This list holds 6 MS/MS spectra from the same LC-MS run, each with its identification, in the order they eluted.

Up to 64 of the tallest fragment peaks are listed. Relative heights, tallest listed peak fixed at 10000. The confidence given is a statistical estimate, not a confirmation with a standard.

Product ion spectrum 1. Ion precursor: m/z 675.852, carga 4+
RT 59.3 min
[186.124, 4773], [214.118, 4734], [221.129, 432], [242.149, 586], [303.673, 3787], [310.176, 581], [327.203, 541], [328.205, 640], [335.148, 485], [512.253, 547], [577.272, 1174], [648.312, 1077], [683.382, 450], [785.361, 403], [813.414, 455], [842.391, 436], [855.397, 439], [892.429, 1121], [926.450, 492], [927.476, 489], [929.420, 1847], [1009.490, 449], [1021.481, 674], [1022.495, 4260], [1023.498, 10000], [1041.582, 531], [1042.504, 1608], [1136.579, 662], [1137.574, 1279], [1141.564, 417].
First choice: IAAGQELTYQQKDIVISGHAIEC(cam)R
Estimated probability: 90%
Fragment matches: 335.148 is y2+, 577.272 is y4+, 648.312 is y5+, 785.361 is y6+, 842.391 is y7+, 929.420 is y8+, 1042.504 is y9+, 1141.564 is y10+, 813.414 is y14++, 1009.490 is y17++, 683.382 is b7+

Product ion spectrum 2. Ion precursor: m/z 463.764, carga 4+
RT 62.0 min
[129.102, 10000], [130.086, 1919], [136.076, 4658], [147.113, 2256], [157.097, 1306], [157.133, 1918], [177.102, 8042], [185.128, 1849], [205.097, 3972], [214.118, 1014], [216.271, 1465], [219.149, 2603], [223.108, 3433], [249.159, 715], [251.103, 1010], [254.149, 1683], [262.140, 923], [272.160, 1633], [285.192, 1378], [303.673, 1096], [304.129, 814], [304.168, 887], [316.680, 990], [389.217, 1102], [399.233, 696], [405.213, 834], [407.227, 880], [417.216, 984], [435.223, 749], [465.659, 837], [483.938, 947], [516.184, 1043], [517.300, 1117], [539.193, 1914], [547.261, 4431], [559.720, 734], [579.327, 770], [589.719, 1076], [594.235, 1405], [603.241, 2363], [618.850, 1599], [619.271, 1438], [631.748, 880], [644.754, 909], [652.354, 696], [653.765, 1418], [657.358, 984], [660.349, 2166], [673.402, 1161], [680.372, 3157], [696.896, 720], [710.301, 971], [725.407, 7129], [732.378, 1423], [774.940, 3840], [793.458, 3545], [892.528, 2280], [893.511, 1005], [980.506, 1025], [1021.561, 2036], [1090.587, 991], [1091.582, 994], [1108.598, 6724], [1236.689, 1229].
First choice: VGFVGGVKSEVITRFEK
Estimated probability: 99%
Fragment matches: 147.113 is y1+, 579.327 is y4+, 680.372 is y5+, 793.458 is y6+, 892.528 is y7+, 1021.561 is y8+, 1108.598 is y9+, 1236.689 is y10+, 618.850 is y10++, 696.896 is y12++, 725.407 is y13++, 483.938 is y13+++, 774.940 is y14++, 157.097 is b2+, 304.168 is b3+, 130.086 is y1-NH3+, 405.213 is y3-H2O+, 1090.587 is y9-H2O+, 1091.582 is y9-NH3+, 129.102 is a2+, 177.102 is GF-CO internal, 205.097 is GF internal, 214.118 is VGG internal, 285.192 is GVK internal

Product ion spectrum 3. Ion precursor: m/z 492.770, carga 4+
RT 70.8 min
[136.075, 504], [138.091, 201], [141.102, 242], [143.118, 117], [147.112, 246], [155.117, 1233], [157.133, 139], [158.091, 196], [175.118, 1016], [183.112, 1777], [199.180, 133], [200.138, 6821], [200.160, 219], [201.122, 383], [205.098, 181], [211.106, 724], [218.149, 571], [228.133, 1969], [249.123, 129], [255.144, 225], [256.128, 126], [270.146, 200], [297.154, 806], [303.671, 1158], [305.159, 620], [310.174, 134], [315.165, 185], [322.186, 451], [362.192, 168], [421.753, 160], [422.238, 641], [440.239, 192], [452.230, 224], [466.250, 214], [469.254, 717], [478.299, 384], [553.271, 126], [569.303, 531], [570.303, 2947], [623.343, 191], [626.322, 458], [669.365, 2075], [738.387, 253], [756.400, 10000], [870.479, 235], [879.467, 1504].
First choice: TGVKKENILFDPGFGFAK
Estimated probability: 90%
Fragment matches: 147.112 is y1+, 218.149 is y2+, 183.112 is y3++, 422.238 is y4+, 569.303 is y5+, 626.322 is y6+, 362.192 is y7++, 322.186 is b6++, 623.343 is b11++, 200.138 is y2-H2O+, 201.122 is y2-NH3+, 305.159 is y6-NH3++

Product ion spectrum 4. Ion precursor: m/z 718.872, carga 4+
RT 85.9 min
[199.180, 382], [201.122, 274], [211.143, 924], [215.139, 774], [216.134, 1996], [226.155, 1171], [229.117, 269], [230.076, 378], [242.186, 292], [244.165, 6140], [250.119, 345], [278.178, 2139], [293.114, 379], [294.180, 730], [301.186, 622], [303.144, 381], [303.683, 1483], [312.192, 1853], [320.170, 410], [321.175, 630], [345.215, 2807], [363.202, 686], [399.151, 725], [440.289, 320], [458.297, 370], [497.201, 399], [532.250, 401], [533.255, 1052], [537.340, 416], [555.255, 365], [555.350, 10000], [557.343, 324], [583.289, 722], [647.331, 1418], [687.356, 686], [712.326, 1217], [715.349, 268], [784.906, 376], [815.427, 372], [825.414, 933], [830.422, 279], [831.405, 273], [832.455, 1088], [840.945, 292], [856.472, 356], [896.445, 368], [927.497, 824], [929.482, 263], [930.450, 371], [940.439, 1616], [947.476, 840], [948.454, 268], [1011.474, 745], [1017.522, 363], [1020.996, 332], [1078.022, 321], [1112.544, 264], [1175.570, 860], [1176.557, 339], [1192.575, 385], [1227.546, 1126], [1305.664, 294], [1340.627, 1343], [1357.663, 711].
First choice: SKFGYELDATDLKVIGTSDNYPITPK
Estimated probability: 99%
Fragment matches: 244.165 is y2+, 345.215 is y3+, 458.297 is y4+, 555.350 is y5+, 278.178 is y5++, 832.455 is y7+, 947.476 is y8+, 1192.575 is y11+, 1305.664 is y12+, 216.134 is b2+, 363.202 is b3+, 583.289 is b5+, 712.326 is b6+, 825.414 is b7+, 940.439 is b8+, 1011.474 is b9+, 1227.546 is b11+, 1340.627 is b12+, 840.945 is b15++, 1020.996 is b19++, 1078.022 is b20++, 226.155 is y2-H2O+, 440.289 is y4-H2O+, 537.340 is y5-H2O+, 815.427 is y7-NH3+, 929.482 is y8-H2O+, 930.450 is y8-NH3+, 1175.570 is y11-NH3+, 201.122 is LD-CO internal, 211.143 is PI internal, 215.139 is IT internal, 229.117 is LD internal, 230.076 is DN internal, 242.186 is LK internal, 293.114 is YE internal, 294.180 is PIT-H2O internal, 312.192 is PIT internal, 497.201 is FGYE internal

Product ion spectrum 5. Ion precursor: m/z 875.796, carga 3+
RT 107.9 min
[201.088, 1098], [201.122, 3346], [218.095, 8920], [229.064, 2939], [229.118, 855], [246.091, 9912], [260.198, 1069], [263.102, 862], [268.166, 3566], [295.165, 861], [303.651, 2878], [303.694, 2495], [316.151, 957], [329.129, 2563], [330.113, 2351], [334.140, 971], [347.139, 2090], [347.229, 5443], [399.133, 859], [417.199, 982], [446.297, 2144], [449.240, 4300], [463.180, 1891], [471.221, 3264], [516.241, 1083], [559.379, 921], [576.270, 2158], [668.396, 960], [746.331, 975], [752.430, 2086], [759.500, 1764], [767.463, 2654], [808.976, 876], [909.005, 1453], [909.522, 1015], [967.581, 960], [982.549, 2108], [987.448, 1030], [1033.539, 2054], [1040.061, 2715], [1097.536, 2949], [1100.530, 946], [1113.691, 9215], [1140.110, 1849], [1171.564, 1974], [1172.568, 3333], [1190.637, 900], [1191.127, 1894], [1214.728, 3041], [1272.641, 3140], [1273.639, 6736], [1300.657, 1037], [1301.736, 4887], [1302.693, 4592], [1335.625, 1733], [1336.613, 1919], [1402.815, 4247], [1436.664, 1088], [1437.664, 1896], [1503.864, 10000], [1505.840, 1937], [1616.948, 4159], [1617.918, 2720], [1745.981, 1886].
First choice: NMTSLDFAEITTSTPEKSLLVSLK
Estimated probability: 99%
Fragment matches: 260.198 is y2+, 347.229 is y3+, 446.297 is y4+, 559.379 is y5+, 759.500 is y7+, 1113.691 is y10+, 1214.728 is y11+, 1402.815 is y13+, 1503.864 is y14+, 752.430 is y14++, 1616.948 is y15+, 808.976 is y15++, 1745.981 is y16+, 909.005 is y17++, 982.549 is y18++, 1040.061 is y19++, 1140.110 is y21++, 1190.637 is y22++, 246.091 is b2+, 347.139 is b3+, 229.064 is b2-NH3+, 329.129 is b3-H2O+, 330.113 is b3-NH3+, 218.095 is a2+, 201.088 is AE internal, 201.122 is SL internal, 229.118 is LD internal, 263.102 is DF internal, 316.151 is SLD internal, 334.140 is DFA internal, 417.199 is TSLD internal, 463.180 is DFAE internal, 668.396 is PEKSLL internal

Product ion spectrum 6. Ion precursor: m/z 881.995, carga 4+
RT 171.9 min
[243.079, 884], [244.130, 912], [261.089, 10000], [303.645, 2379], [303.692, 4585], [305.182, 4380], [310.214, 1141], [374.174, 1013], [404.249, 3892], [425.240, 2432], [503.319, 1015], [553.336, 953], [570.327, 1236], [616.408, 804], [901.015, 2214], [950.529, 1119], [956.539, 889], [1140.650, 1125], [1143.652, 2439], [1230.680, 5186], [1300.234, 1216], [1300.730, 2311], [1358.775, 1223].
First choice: EMLPIVDKPTIQFIVEEALKSGIEDILVVTGK
Estimated probability: 90%
Fragment matches: 305.182 is y3+, 404.249 is y4+, 503.319 is y5+, 616.408 is y6+, 1143.652 is y11+, 1230.680 is y12+, 1358.775 is y13+, 901.015 is y17++, 950.529 is y18++, 1300.234 is y24++, 261.089 is b2+, 374.174 is b3+, 956.539 is y9-NH3+, 243.079 is b2-H2O+, 244.130 is DK internal, 310.214 is PIV internal, 425.240 is PIVD internal, 553.336 is PIVDK internal, 1300.730 is y24++ M+1

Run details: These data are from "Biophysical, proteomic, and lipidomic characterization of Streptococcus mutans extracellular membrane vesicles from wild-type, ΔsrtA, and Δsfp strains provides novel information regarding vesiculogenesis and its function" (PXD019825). Organism of origin: Streptococcus mutans serotype C. Bligh and Dyer protein extraction, trypsin/Lys-C digestion, nanoLC on C18 with a 260 min gradient, Q Exactive HF Orbitrap, label-free, data-dependent acquisition. Experimental condition: material: cytoplasmic membrane; medium: Terleckyj defined medium; genotype: wild type. For digestion, trypsin was used. Acquisition was done on Q Exactive HF.